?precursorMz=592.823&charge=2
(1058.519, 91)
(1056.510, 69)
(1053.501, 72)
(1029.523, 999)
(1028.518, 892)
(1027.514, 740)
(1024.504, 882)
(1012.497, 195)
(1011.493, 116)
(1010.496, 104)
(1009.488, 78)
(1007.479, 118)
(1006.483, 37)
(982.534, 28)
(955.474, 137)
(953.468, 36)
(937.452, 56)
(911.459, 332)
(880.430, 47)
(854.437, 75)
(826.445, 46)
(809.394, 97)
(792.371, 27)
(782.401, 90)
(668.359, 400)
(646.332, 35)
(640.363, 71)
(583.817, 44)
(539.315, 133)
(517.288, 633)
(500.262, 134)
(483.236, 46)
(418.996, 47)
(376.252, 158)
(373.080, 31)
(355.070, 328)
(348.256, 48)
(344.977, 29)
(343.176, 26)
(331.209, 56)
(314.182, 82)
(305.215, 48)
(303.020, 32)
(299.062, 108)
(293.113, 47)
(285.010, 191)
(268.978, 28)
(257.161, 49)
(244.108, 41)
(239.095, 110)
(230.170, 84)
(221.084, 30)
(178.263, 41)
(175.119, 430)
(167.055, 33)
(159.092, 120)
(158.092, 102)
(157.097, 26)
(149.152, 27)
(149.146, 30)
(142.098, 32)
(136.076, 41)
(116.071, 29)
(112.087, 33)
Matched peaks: 175.119 (y1 +R), 331.209 (y3 +GV), 517.288 (y4 +W), 646.332 (y5 +E), 809.394 (y6 +Y), 376.252 (b1 +(+304.21)-A), 539.315 (b2 +Y), 668.359 (b3 +E), 854.437 (b4 +W), 911.459 (b5 +G), 158.092 (y1-NH3), 257.161 (y2-NH3), 314.182 (y3-NH3), 500.262 (y4-NH3), 792.371 (y6-NH3), 348.256 (a1), 640.363 (a3), 826.445 (a4), 583.817 (precursor-H2O++), 343.176 (int. WGV), 112.087 (Imm-R-NH3), 136.076 (Imm-Y), 159.092 (Imm-W), 305.215 (tag ion)
Suggested sequence: (+304.21)-AYEWGVR
ID confidence: 99%
Next best: n/a
Calculated monoisotopic mass: 1183.6310 Da | Intensity explained: 34% | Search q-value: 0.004 | Taxon: Mus musculus | Termini: one end was not made by the enzyme

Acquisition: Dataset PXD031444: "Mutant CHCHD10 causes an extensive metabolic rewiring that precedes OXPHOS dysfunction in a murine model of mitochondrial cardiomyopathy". The biological material was derived from Mus musculus. Conditions of this sample: material: heart. Enzymatic digestion was performed using trypsin. Note that the data were acquired on Orbitrap Fusion Lumos with HCD fragmentation.